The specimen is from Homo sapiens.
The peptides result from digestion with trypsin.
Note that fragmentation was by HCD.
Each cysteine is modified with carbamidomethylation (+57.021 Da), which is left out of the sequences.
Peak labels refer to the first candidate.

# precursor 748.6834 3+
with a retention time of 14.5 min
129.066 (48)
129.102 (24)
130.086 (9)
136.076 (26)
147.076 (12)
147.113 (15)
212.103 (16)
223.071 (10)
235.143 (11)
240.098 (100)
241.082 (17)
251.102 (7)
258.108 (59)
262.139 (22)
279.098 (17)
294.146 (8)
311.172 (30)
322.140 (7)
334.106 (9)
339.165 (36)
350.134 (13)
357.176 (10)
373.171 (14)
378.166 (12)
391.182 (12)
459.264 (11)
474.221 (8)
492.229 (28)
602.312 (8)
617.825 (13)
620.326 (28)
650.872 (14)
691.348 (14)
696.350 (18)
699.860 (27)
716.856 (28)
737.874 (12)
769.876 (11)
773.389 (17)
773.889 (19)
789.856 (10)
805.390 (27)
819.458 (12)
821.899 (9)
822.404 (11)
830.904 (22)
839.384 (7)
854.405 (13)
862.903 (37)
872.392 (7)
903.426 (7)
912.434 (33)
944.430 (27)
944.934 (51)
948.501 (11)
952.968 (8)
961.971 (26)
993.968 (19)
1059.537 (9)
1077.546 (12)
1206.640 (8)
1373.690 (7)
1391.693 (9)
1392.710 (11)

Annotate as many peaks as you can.
147.113 y1+; 262.139 y2+; 391.182 y3+; 492.229 y4+; 620.326 y5+; 819.458 y7+; 948.501 y8+; 1077.546 y9+; 1391.693 y12+; 696.350 y12++; 769.876 y13++; 805.390 y14++; 862.903 y15++; 944.430 y16++; 993.968 y17++; 258.108 b2+; 357.176 b3+; 129.102 y1-H2O+; 130.086 y1-NH3+; 373.171 y3-H2O+; 474.221 y4-H2O+; 602.312 y5-H2O+; 1059.537 y9-H2O+; 1373.690 y12-H2O+; 737.874 y13-CH4SO++; 773.389 y14-CH4SO++; 830.904 y15-CH4SO++; 912.434 y16-CH4SO++; 961.971 y17-CH4SO++; 240.098 b2-H2O+; 241.082 b2-NH3+; 339.165 b3-H2O+; 251.102 YD-CO internal; 279.098 YD internal; 334.106 DAM[+15.9949] internal; 350.134 YDA internal; 378.166 VYD internal; 136.076 Y immonium; 773.889 y14-CH4SO++ isotope; 944.934 y16++ isotope

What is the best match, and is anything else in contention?
EQVYDAM[+15.9949]GEKEEAKKTEDK (confidence 0.99)